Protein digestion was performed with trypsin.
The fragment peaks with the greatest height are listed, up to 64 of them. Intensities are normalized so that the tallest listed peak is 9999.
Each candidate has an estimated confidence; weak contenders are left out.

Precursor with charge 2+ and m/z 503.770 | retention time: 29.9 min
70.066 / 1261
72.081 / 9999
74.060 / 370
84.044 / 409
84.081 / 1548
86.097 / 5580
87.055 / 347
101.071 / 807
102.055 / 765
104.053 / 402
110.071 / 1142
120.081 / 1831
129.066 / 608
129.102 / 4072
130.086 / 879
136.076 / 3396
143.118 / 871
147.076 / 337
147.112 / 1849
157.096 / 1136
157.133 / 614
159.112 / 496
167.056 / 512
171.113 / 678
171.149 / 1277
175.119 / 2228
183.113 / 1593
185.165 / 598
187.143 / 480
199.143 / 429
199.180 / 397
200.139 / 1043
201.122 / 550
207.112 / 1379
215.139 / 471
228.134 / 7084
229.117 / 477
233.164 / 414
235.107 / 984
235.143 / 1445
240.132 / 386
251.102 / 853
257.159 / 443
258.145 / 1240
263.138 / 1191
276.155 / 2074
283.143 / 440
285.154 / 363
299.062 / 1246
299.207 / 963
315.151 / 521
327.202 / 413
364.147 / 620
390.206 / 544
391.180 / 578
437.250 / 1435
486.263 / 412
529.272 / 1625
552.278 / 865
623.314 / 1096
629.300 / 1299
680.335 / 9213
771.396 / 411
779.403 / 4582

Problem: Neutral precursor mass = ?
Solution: 1005.525 Da. Working: subtract the proton mass 1.00728 from the m/z, then multiply by 2.

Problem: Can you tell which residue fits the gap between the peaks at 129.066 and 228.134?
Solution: Between the peaks lies a gap of 99.068, matching valine (V), for which the residue mass is 99.068.

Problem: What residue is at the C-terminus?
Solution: R, that is, arginine.

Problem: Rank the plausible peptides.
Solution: AGVVGADYVR - very high

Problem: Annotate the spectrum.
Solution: {"imm(V)": 72.081, "a2": 101.071, "b2": 129.066, "GV-CO internal": 129.102, "imm(Y)": 136.076, "GV internal": 157.096, "VV-CO internal": 171.149, "y1": 175.119, "VV internal": 199.143, "a3": 200.139, "b3": 228.134, "YV-CO internal": 235.143, "y2-NH3": 257.159, "YV internal": 263.138, "a4": 299.207, "b4": 327.202, "y7 2+": 390.206, "y3": 437.250, "y4": 552.278, "y5": 623.314, "y6": 680.335, "y7": 779.403}

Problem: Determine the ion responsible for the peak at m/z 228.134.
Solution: The annotation at m/z 228.134 is b3, which stands for the first 3 residues (AGV), charge 1+.